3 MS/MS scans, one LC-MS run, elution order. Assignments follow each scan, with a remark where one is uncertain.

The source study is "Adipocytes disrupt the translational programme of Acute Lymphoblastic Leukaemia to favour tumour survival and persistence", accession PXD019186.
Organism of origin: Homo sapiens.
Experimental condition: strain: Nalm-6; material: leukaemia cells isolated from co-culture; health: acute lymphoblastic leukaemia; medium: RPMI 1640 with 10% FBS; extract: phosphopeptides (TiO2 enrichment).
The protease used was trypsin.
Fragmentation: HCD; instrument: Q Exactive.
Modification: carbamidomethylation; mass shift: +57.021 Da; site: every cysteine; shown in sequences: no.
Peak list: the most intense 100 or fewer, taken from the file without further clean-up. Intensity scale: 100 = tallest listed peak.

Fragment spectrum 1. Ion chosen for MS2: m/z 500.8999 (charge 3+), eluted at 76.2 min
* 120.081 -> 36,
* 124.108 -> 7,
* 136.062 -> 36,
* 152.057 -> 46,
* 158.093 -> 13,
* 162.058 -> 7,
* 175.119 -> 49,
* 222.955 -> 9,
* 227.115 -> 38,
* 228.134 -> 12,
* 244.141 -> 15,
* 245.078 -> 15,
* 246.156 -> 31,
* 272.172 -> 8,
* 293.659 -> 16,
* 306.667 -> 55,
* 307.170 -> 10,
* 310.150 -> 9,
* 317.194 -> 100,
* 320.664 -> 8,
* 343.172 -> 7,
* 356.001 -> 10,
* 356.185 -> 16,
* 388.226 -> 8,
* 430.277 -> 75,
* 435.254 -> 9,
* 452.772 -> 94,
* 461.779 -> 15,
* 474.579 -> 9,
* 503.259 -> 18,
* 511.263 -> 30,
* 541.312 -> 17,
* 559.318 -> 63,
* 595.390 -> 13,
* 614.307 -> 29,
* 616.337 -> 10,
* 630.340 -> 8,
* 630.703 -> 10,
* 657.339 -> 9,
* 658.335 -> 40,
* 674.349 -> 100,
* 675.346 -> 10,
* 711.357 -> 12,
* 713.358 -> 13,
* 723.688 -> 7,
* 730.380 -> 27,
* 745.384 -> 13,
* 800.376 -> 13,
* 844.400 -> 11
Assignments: 175.119 y1 +R, 246.156 y2 +A, 317.194 y3 +A, 430.277 y4 +L, 559.318 y5 +E, 674.349 y6 +D, 745.384 y7 +A, 244.141 b2 +SR, 158.093 y1-17, 541.312 y5-18, 227.115 b2-17, 511.263 b5-98, 658.335 b6-98, 844.400 b8-98, 245.078 int. DE, 120.081 imm F
Interpretation: SRPTS[+79.9663]FADELAAR, probability 0.60 / SRPT[+79.9663]SFADELAAR, probability 0.40
Too few site-determining ions to place the modification firmly.

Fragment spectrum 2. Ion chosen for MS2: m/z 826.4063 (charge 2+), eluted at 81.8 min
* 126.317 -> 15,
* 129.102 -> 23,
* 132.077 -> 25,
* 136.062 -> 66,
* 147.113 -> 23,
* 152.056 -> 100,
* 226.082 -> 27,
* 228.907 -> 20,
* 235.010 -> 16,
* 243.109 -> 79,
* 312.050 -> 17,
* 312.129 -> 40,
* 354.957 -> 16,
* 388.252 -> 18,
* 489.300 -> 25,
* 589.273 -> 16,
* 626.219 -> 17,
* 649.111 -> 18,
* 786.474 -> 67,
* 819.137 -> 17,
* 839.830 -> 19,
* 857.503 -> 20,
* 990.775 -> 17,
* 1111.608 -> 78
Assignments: 147.113 y1 +K, 388.252 y4 +AGL, 489.300 y5 +T, 786.474 y8 +PSL, 857.503 y9 +A, 243.109 b2 +NQ, 129.102 y1-18, 1111.608 y12-98, 226.082 b2-17, 312.129 b3-18
Interpretation: NQSLGQS[+79.9663]APSLTAGLK, probability 0.85
Calculated monoisotopic mass: 1650.7978 Da
Precursor mass error: +0.1 ppm
Share of listed intensity explained: 51%

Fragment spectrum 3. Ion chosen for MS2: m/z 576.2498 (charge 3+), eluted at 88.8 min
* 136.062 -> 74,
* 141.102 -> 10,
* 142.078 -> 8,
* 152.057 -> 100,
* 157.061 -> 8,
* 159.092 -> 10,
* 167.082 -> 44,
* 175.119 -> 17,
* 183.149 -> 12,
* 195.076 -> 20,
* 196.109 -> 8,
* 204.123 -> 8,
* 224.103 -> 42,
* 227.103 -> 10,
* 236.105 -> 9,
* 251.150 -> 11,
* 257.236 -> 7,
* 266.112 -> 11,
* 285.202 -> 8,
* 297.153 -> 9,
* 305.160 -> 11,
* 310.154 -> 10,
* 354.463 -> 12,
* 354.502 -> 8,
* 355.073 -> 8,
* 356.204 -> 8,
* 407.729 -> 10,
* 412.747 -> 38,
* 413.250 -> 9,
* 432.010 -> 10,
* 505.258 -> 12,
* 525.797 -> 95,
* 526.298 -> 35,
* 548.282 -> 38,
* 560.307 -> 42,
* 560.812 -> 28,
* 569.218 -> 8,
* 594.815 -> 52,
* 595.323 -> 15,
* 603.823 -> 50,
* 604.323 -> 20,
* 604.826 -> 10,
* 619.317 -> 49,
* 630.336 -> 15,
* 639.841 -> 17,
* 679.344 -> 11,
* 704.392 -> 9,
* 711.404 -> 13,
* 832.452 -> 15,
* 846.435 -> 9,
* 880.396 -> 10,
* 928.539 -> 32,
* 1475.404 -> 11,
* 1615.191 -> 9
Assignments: 175.119 y1 +R, 711.404 y5, 356.204 y5(2+), 412.747 y6(2+) +L, 525.797 y8(2+) +PE, 560.307 y9-98(2+), 603.823 y10-98(2+), 157.061 b2-98, 159.092 imm W, 413.250 y6(2+) 13C, 526.298 y8(2+) 13C, 560.812 y9-98(2+) 13C, 604.323 y10-98(2+) 13C, 604.826 y10-98(2+) 13C2
Interpretation: SS[+79.9663]PASS[+79.9663]PELPWRPR, probability 0.80 / S[+79.9663]SPASS[+79.9663]PELPWRPR, probability 0.20
Too few site-determining ions to place the modification firmly.